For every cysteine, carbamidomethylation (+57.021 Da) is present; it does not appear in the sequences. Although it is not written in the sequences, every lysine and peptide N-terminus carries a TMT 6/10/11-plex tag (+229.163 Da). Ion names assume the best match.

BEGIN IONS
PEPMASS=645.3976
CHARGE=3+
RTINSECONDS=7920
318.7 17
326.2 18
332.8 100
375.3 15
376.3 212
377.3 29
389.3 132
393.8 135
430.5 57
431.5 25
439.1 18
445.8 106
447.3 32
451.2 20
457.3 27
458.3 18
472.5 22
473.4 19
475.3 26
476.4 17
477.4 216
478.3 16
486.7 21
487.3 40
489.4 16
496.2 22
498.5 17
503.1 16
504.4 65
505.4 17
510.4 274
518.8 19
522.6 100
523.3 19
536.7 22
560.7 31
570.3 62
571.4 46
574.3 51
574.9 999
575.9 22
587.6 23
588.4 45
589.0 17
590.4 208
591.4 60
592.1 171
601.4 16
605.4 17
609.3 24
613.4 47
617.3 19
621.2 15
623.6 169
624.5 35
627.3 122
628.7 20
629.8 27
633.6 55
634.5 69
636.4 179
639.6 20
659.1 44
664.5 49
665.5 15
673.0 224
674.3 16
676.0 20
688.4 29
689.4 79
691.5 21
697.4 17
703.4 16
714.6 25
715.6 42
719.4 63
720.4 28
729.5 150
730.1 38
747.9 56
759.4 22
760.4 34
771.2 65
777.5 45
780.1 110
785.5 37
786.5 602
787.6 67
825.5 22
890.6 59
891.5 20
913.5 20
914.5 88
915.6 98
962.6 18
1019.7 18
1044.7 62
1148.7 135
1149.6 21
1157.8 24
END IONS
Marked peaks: 376.3 is y1 | 477.4 is y2 | 590.4 is y3 | 689.4 is y4 | 786.5 is y5 | 393.8 is y5++ | 915.6 is y6 | 1044.7 is y7 | 1157.8 is y8 | 664.5 is b4 | 332.8 is b4++ | 777.5 is b5 | 389.3 is b5++ | 890.6 is b6 | 445.8 is b6++ | 1019.7 is b7 | 510.4 is b7++ | 1148.7 is b8 | 574.9 is b8++ | 623.6 is b9++ | 673.0 is b10++ | 729.5 is b11++ | 780.1 is b12++ | 377.3 is y1 iso1 | 478.3 is y2 iso1 | 591.4 is y3 iso1 | 665.5 is b4 iso1 | 787.6 is y5 iso1 | 891.5 is b6 iso1 | 1149.6 is b8 iso1
Top candidate: LSPHLLEEPVITK
Confidence in the match: 0.99
Alternatives: n/a
Chemical formula: C84[13C]8H154N18[15N]2O24
Intensity explained: 63%
Backbone bonds with an ion: 9 of 12
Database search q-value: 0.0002
Species: Homo sapiens
Precursor neutral mass: 1933.171 Da
Order taken from the database: L1-H4

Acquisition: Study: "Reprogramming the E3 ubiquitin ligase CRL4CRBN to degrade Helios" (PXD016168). Source organism: Homo sapiens. Recorded for this sample: run type: fraction series; strain: Jurkat; material: cells; health: T-cell acute lymphoblastic leukemia cell line; time: 4 hours; tmt channels: vehicle (DMSO) x3, ALV1 1 µM, ALV2 1 µM; fraction: 9. The protease used was trypsin. MS2 spectra: CID, acquired on Orbitrap Fusion Lumos. Fragment m/z values are accurate only to about 0.5.